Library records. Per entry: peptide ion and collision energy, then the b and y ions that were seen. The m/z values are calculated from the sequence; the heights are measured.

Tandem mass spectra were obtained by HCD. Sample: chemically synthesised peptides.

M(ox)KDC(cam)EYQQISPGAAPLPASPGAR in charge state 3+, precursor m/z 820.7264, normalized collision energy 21
328.180: 14 y7²⁺; 400.230: 4 y4; 433.248: 24 y9²⁺; 468.767: 8 y10²⁺; 486.184: 3 b7²⁺; 487.262: 2 y5; 550.213: 15 b8²⁺; 558.299: 1 y6
581.322: 69 y13²⁺; 606.755: 14 b9²⁺; 624.838: 27 y14²⁺; 650.271: 28 b10²⁺; 655.352: 35 y7; 680.238: 2 b5; 681.380: 2 y15²⁺; 698.797: 4 b11²⁺
727.308: 4 b12²⁺; 745.410: 2 y16²⁺; 762.827: 15 b13²⁺; 768.436: 2 y8; 798.345: 60 b14²⁺; 843.301: 3 b6; 846.871: 3 b15²⁺; 865.489: 100 y9
890.971: 1 y18²⁺; 903.413: 11 b16²⁺; 936.526: 17 y10; 971.360: 6 b7; 987.458: 1 b18²⁺; 1007.563: 3 y11; 1064.585: 5 y12; 1099.418: 6 b8
1161.637: 35 y13; 1212.502: 16 b9; 1248.670: 15 y14; 1299.534: 25 b10; 1361.754: 1 y15; 1524.646: 3 b13; 1595.683: 10 b14

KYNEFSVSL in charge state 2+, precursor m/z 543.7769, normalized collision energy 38
132.102: 72 y1; 219.134: 100 y2; 292.166: 4 b2; 385.179: 3 b6²⁺; 406.208: 5 b3; 535.251: 16 b4; 682.320: 8 b5; 769.352: 14 b6
868.420: 5 b7

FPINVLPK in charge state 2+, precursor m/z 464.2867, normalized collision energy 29
147.113: 5 y1; 244.166: 44 y2; 245.128: 9 b2; 357.250: 6 y3; 358.213: 1 b3; 390.753: 100 y7²⁺; 456.318: 3 y4; 472.255: 2 b4
570.361: 25 y5; 683.445: 31 y6; 780.498: 21 y7

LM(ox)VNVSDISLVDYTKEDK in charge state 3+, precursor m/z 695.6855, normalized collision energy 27
147.113: 8 y1; 261.127: 60 b2; 262.140: 9 y2; 360.195: 12 b3; 391.182: 3 y3; 392.198: 2 y6²⁺; 449.711: 4 y7²⁺; 474.238: 7 b4
499.245: 5 y8²⁺; 519.277: 4 y4; 555.787: 4 y9²⁺; 573.307: 9 b5; 599.304: 8 y10²⁺; 620.325: 7 y5; 655.846: 7 y11²⁺; 660.339: 2 b6
713.359: 3 y12²⁺; 756.875: 33 y13²⁺; 775.365: 11 b7; 783.388: 13 y6; 806.409: 15 y14²⁺; 863.431: 40 y15²⁺; 888.450: 3 b8; 898.415: 33 y7
912.965: 100 y16²⁺; 969.972: 1 b17²⁺; 975.482: 4 b9; 986.483: 11 y17²⁺; 997.484: 25 y8; 1088.566: 2 b10; 1110.568: 9 y9; 1197.600: 21 y10
1310.684: 4 y11; 1425.711: 3 y12; 1512.743: 8 y13

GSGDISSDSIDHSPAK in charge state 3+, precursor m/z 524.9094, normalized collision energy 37
145.061: 79 b2; 147.113: 38 y1; 202.082: 8 b3; 218.150: 15 y2; 270.150: 11 y5²⁺; 315.203: 65 y3; 317.109: 36 b4; 327.664: 4 y6²⁺
402.235: 45 y4; 427.722: 31 y8²⁺; 430.193: 6 b5; 485.235: 21 y9²⁺; 528.751: 36 y10²⁺; 539.294: 46 y5; 572.267: 100 y11²⁺; 586.247: 1 b12²⁺
628.810: 18 y12²⁺; 654.321: 58 y6; 686.323: 5 y13²⁺; 714.834: 12 y14²⁺; 767.405: 22 y7; 854.437: 38 y8; 969.464: 32 y9; 1056.496: 32 y10
1143.528: 44 y11

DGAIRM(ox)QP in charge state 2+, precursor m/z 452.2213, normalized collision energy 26
116.071: 100 y1; 173.056: 63 b2; 244.093: 78 b3; 357.177: 8 b4; 366.197: 6 y6²⁺; 391.165: 3 y3; 394.690: 8 b7²⁺; 513.278: 14 b5
547.266: 58 y4; 660.350: 60 y5; 731.387: 12 y6; 788.372: 75 b7

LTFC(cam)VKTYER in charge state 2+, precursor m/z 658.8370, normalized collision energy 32
175.119: 26 y1; 215.139: 26 b2; 304.162: 5 y2; 362.207: 2 b3; 467.225: 14 y3; 478.237: 44 y7²⁺; 522.238: 8 b4; 551.771: 100 y8²⁺
568.273: 48 y4; 602.295: 70 y9²⁺; 621.307: 3 b5; 696.367: 84 y5; 795.436: 58 y6; 850.449: 3 b7; 955.467: 65 y7; 1102.535: 55 y8
1142.555: 2 b9; 1203.583: 9 y9